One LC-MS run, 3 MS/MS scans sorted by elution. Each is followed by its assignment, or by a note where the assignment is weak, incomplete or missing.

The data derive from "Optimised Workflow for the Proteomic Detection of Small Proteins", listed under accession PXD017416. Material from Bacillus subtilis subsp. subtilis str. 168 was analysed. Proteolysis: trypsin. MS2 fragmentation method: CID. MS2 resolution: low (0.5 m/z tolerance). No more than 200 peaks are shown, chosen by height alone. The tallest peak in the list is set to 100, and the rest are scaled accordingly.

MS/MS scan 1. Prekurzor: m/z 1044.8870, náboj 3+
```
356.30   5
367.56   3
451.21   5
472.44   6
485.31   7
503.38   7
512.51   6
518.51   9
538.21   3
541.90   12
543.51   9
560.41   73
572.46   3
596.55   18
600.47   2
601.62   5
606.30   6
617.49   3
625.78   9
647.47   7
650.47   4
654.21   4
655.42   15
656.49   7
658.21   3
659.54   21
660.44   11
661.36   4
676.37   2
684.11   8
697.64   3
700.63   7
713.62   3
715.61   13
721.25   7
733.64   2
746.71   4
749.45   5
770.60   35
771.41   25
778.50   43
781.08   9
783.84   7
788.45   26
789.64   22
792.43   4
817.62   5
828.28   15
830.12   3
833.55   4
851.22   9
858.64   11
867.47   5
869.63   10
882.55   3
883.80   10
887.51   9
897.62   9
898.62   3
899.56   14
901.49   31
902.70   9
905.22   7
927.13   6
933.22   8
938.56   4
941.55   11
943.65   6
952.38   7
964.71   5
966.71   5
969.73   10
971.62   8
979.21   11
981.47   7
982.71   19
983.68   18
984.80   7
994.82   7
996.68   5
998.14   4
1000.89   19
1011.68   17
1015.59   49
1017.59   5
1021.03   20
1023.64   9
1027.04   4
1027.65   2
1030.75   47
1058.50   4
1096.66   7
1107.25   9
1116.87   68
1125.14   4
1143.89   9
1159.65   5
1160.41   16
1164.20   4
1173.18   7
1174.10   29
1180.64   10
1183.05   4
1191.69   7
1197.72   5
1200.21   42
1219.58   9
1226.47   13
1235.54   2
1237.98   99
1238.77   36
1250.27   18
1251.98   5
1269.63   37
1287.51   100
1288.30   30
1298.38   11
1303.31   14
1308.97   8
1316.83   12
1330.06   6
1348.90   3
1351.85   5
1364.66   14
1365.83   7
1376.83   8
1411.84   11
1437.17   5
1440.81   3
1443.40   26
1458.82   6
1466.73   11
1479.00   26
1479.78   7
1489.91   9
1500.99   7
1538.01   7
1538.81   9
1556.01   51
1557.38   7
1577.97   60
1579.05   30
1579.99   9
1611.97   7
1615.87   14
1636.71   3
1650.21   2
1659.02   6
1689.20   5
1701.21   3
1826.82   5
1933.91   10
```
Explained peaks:
* 560.41 = y5
* 659.54 = y6 +V
* 788.45 = y7 +E
* 901.49 = y8 +I
* 1030.75 = y9 +E
* 1143.89 = y10 +I
* 1458.82 = y13 +EEG
* 1556.01 = y14 +P
* 778.50 = y14^2+
* 828.28 = y15^2+ +V
* 1269.63 = y23^2+
* 596.55 = b5
* 1479.00 = b13
* 1577.97 = b14 +V
* 1116.87 = b20^2+
* 1173.18 = b21^2+ +I
* 1237.98 = b22^2+ +E
* 1287.51 = b23^2+ +V
* 1443.40 = b26^2+ +PSQ
* 1440.81 = y13-H2O
* 1538.81 = y14-NH3
* 1023.64 = b9-NH3
* 660.44 = y6 isotope
* 1579.05 = b14 isotope
Suggested sequence: [Carbamidomethyl]-LVLNVGYSHPVEIVPEEGIEIEVPSQTK (doubtful); or LVLNVGYSHPVE[Carbamidomethyl]IVPEEGIEIEVPSQTK (doubtful); or LVLNVGYSH[Carbamidomethyl]PVEIVPEEGIEIEVPSQTK (doubtful)

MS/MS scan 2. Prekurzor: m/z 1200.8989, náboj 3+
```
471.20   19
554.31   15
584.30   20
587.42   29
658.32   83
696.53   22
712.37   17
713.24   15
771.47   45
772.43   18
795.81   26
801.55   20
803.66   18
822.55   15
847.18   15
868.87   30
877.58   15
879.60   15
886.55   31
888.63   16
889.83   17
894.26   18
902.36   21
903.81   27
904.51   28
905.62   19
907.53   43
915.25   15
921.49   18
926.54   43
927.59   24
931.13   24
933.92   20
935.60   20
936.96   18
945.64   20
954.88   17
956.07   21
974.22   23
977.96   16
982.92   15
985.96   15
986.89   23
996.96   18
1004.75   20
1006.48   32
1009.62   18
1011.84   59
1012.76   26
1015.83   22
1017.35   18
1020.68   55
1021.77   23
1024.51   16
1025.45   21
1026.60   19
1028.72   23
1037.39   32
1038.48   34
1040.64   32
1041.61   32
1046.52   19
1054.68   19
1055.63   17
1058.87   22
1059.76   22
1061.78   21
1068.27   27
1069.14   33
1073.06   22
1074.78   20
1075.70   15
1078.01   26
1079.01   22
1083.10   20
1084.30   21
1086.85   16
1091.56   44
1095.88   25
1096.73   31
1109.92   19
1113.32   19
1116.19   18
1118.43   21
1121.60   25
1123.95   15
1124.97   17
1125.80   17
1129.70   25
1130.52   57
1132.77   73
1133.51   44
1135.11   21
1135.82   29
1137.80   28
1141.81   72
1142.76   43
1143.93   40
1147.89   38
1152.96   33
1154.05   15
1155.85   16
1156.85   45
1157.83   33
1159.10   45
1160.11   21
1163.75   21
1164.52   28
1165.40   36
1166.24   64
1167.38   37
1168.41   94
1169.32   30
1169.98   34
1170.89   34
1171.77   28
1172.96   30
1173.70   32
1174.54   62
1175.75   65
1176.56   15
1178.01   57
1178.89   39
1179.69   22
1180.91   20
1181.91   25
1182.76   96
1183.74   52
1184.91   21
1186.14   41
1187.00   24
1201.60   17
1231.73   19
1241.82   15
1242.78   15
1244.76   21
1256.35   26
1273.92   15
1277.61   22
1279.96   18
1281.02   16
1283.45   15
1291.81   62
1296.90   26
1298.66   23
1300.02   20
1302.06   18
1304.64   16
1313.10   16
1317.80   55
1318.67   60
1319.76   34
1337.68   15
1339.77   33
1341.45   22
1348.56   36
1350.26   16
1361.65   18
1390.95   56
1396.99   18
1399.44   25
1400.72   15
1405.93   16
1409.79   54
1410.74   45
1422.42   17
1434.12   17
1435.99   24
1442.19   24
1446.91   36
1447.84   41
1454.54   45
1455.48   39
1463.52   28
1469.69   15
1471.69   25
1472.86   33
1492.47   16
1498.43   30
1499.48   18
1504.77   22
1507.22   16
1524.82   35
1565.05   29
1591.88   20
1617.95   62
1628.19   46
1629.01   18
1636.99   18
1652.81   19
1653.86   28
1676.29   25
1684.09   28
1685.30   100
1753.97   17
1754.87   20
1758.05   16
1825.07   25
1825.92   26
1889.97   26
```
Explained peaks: no assignments
Suggested sequence: not identified

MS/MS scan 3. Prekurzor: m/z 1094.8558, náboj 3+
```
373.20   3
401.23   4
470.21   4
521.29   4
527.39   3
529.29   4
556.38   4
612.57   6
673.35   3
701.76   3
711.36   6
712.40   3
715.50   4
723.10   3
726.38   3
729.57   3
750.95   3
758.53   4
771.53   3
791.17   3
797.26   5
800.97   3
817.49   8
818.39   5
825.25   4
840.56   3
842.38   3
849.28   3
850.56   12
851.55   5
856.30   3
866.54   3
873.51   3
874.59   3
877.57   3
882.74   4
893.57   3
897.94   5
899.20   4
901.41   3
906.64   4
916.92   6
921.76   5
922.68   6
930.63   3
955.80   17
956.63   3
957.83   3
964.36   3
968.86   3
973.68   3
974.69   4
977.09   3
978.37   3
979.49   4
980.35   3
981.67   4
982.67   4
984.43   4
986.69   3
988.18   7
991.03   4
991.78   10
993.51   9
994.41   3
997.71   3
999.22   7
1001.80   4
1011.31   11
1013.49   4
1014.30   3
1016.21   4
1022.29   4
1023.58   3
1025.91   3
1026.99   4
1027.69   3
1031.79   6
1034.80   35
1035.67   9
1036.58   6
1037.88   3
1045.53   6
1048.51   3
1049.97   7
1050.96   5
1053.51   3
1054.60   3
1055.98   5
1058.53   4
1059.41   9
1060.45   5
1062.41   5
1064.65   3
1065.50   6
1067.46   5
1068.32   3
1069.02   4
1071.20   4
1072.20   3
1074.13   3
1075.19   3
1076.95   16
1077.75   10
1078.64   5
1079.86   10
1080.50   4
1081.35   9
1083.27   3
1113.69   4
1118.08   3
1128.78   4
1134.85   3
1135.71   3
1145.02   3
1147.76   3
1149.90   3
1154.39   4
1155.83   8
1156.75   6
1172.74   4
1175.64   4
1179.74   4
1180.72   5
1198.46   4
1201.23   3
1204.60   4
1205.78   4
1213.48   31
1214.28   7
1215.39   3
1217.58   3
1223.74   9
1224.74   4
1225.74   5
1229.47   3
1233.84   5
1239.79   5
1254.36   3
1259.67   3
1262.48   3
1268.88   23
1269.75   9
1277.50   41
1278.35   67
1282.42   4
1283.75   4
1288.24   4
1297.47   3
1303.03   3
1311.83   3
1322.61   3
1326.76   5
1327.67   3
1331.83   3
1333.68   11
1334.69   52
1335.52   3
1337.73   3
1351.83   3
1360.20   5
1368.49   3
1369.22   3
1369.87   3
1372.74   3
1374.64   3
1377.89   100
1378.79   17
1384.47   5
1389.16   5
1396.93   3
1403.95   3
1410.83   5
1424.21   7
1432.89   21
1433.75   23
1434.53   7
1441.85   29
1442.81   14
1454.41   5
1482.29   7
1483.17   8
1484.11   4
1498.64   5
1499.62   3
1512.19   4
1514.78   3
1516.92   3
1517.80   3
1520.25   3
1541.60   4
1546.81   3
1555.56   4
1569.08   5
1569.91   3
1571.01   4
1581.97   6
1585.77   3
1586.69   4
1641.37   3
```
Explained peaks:
* 991.78 = y18^2+
* 1034.80 = y19^2+ +S
* 1213.48 = y22^2+ +DEI
* 1277.50 = y23^2+ +Q
* 1377.89 = y25^2+ +SI
* 1441.85 = y26^2+ +Q
* 401.23 = b4
* 529.29 = b5 +Q
* 1372.74 = b13
* 1483.17 = b27^2+
* 1432.89 = y26-H2O^2+
* 955.80 = y17^2+ or y26-H2O^3+
Suggested sequence: ATDLQSIQDEISALTDEIDGISN[Deamidated]RTEFN[Deamidated]GK (tentative); or ATDLQSIQ[Deamidated]DEISALTDEIDGISN[Deamidated]RTEFNGK (doubtful); or ATDLQSIQ[Deamidated]DEISALTDEIDGISNRTEFN[Deamidated]GK (doubtful)